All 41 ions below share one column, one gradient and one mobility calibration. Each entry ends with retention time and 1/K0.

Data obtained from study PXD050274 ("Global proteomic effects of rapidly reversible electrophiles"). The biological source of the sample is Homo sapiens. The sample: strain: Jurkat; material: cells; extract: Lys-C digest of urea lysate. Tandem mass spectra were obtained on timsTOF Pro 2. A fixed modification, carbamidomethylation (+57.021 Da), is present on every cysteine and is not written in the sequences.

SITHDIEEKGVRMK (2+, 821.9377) RT 21.1 min; 1/K0 = 1.092
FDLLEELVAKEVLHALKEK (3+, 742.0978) RT 48.2 min; 1/K0 = 1.003
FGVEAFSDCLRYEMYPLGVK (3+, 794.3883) RT 44.1 min; 1/K0 = 0.986
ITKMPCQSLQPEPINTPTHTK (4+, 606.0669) RT 24.6 min; 1/K0 = 0.889
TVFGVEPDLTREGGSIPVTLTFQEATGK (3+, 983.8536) RT 42.7 min; 1/K0 = 1.020
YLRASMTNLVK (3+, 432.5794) RT 26.4 min; 1/K0 = 0.752
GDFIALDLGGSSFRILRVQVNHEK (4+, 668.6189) RT 40.0 min; 1/K0 = 0.906
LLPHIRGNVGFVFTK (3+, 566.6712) RT 32.8 min; 1/K0 = 0.854
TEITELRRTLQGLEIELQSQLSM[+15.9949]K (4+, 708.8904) RT 49.4 min; 1/K0 = 0.912
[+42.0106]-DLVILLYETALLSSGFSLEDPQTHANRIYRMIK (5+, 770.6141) RT 54.8 min; 1/K0 = 0.939
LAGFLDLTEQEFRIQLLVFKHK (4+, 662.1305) RT 47.3 min; 1/K0 = 0.875
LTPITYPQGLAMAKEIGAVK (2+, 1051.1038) RT 39.5 min; 1/K0 = 1.253
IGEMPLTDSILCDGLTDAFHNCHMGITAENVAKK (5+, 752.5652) RT 42.5 min; 1/K0 = 0.982
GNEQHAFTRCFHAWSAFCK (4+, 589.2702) RT 29.4 min; 1/K0 = 0.897
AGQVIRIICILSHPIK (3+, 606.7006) RT 38.8 min; 1/K0 = 0.872
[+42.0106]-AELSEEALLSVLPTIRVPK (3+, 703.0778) RT 53.8 min; 1/K0 = 0.941
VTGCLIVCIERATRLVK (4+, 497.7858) RT 39.4 min; 1/K0 = 0.790
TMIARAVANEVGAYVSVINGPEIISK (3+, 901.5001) RT 45.8 min; 1/K0 = 1.152
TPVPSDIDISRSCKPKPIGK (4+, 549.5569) RT 23.5 min; 1/K0 = 0.877
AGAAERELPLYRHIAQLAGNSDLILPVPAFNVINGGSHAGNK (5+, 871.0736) RT 44.9 min; 1/K0 = 1.110
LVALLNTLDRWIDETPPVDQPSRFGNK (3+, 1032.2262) RT 46.4 min; 1/K0 = 1.039
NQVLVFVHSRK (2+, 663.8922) RT 23.2 min; 1/K0 = 0.995
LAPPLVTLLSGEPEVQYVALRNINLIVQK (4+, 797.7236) RT 55.9 min; 1/K0 = 1.063
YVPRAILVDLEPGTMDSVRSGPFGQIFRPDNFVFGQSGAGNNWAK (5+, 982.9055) RT 47.4 min; 1/K0 = 1.146
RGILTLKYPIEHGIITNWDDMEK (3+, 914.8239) RT 36.4 min; 1/K0 = 0.959
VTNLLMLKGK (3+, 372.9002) RT 28.1 min; 1/K0 = 0.727
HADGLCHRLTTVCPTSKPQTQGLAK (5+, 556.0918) RT 21.7 min; 1/K0 = 0.896
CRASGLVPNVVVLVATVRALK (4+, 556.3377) RT 45.9 min; 1/K0 = 0.893
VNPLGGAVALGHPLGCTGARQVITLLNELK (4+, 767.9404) RT 46.7 min; 1/K0 = 1.082
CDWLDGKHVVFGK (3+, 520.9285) RT 30.7 min; 1/K0 = 0.847
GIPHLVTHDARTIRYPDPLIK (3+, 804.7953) RT 29.5 min; 1/K0 = 1.039
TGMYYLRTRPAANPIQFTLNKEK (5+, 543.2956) RT 31.1 min; 1/K0 = 0.865
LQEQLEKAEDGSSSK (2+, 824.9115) RT 18.3 min; 1/K0 = 1.048
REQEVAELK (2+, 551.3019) RT 16.9 min; 1/K0 = 0.888
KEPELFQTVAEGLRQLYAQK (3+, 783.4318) RT 45.2 min; 1/K0 = 1.044
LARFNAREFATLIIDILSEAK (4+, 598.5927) RT 56.6 min; 1/K0 = 0.877
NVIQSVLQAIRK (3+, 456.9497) RT 42.3 min; 1/K0 = 0.743
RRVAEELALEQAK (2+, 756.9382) RT 21.2 min; 1/K0 = 1.024
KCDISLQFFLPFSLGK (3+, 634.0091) RT 49.2 min; 1/K0 = 0.816
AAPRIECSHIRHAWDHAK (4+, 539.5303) RT 18.6 min; 1/K0 = 0.822
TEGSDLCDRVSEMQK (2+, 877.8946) RT 24.4 min; 1/K0 = 1.059